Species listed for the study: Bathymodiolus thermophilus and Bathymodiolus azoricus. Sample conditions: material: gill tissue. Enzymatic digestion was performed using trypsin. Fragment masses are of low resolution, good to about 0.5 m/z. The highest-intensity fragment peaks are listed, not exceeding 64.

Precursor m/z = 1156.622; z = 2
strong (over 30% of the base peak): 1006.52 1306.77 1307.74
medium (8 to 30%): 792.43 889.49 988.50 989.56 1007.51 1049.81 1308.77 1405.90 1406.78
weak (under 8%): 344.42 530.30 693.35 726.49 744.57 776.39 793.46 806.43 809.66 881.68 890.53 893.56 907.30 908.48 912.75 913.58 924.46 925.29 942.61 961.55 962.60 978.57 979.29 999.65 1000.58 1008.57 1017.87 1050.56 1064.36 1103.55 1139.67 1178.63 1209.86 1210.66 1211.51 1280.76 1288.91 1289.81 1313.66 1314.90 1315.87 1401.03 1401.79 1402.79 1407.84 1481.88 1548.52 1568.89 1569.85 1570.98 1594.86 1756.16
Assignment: TLPM[Oxidation]VWYVPPLSPIQNAIEK, probability 90%
Mods: oxidation on M4 | Monoisotopic mass: 2311.2286 Da | Bonds covered: 7 of 19 | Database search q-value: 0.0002 | Stretches of unproven order: T1-L2, P3-W6, P10-L11, P13-K20
What each peak is: 912.75 y8 | 999.65 y9 | 1306.77 y12 | 1405.90 y13 | 1568.89 y14 | 1049.81 y18^2 | 907.30 b7 | 1006.52 b8 | 1103.55 b9 | 1289.81 y12-NH3 | 726.49 b6-H2O | 889.49 b7-H2O | 988.50 b8-H2O | 978.57 a8 | 890.53 b7-H2O 13C | 913.58 y8 13C | 989.56 b8-H2O 13C | 1000.58 y9 13C | 1007.51 b8 13C | 1307.74 y12 13C | 1406.78 y13 13C